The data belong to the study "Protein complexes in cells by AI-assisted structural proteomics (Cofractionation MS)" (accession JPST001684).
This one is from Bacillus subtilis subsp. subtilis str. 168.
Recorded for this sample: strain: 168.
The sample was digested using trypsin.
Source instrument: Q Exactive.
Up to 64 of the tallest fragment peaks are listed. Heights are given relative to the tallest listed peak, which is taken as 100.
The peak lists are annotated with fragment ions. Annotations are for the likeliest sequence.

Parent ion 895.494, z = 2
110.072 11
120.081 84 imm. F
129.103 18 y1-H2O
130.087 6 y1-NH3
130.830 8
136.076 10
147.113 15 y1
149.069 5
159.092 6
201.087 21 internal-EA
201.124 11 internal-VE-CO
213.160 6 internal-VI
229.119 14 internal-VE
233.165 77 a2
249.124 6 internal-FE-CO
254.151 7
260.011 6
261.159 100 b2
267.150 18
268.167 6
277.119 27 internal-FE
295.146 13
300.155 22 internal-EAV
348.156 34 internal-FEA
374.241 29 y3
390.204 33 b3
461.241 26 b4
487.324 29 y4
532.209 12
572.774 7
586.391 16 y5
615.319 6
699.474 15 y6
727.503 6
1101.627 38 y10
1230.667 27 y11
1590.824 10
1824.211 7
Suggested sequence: LFEAVEGMDVIVILNK
P(correct): 98%
Molecular formula: C82H136N18O24S | Backbone bonds with an ion: 10 of 15 | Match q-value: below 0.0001 | Organism: Bacillus subtilis | Order taken from the database: L1-F2, G7-V10, L14-N15